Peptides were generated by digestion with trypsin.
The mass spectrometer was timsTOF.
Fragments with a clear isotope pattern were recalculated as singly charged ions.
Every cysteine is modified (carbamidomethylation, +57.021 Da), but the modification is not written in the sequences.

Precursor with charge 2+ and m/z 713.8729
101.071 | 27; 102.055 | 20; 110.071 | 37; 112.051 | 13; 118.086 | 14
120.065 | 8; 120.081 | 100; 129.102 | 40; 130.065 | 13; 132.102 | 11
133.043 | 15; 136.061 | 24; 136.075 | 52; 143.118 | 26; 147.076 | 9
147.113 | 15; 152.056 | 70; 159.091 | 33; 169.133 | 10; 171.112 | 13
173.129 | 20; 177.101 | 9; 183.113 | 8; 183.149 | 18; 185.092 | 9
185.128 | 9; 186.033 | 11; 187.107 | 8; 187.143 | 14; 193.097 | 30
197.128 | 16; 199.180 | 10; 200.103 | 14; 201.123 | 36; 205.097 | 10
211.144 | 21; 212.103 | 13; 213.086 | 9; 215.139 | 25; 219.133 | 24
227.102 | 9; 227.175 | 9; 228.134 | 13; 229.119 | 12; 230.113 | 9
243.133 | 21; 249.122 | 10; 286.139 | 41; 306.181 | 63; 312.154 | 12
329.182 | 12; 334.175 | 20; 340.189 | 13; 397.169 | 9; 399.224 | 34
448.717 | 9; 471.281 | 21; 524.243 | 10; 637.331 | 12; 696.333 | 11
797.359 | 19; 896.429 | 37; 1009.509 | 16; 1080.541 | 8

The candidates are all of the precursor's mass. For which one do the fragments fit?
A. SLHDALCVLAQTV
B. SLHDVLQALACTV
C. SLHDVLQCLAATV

Option A: SLHDALCVLAQTV.

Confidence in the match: 99%
Explained peaks: 118.09 (y1) | 219.13 (y2) | 201.12 (b2) | 524.24 (b5) | 637.33 (b6) | 797.36 (b7) | 896.43 (b8) | 448.72 (b8^2) | 1009.51 (b9) | 1080.54 (b10) | 329.18 (y3-H2O) | 183.11 (b2-H2O) | 173.13 (a2) | 101.07 (imm(Q)) | 110.07 (imm(H)) | 133.04 (imm(C(cam)))